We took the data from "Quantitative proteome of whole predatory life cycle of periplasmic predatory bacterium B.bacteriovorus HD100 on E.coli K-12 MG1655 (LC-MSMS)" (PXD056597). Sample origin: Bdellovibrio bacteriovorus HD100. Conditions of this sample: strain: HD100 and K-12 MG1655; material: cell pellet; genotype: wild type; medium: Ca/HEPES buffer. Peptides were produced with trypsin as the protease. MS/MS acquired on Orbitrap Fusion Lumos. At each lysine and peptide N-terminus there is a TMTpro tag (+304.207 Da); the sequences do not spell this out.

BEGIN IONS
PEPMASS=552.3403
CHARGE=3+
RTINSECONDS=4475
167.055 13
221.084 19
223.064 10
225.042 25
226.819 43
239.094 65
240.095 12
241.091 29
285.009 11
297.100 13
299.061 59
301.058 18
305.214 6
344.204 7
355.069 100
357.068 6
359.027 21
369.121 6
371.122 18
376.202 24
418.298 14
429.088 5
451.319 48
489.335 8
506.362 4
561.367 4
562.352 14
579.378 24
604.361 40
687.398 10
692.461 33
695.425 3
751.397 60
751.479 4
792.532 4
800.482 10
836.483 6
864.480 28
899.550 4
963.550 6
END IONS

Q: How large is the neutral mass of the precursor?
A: 1653.999 Da, calculated as (m/z − 1.00728) × 3.

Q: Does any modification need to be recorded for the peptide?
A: Yes. Modification entry: oxidation on M4.

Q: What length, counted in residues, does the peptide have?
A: Its length is 9 residues.

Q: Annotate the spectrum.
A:
- 305.214: tag ion
- 418.298: b1
- 451.319: y1
- 489.335: b2
- 561.367: y2-H2O
- 562.352: y2-NH3
- 579.378: y2
- 604.361: b3
- 687.398: b4-CH4SO
- 692.461: y3
- 751.397: b4
- 800.482: b5-CH4SO
- 836.483: a5
- 864.480: b5
- 899.550: b6-CH4SO
- 963.550: b6

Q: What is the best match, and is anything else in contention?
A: LADM[+15.9949]LVLQK
Estimated probability: 99%